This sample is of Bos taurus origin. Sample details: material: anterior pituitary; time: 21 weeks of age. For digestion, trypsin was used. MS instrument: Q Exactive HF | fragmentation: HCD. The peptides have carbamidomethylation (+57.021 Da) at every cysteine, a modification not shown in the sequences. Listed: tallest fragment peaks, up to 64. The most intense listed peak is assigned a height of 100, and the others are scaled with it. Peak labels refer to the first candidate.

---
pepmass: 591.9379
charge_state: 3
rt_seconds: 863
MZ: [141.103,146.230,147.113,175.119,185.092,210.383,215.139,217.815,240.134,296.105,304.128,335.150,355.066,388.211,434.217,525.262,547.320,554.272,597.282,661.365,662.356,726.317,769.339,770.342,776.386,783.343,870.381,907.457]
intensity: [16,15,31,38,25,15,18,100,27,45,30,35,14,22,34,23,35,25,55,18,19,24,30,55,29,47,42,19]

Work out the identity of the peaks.
y_1 +R (175.119), y_2 +C (335.150), y_3 +V (434.217), y_4 +Y (597.282), y_5 +E (726.317), y_6 +G (783.343), y_7 +S (870.381), b_3 +LHH (388.211)

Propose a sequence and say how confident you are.
LHHVSQSDSGEYVCR
Estimated confidence: secure

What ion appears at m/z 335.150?
Peak at m/z 335.150, assigned y_2: the last 2 residues (CR), charge 1+.

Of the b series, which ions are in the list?
b3.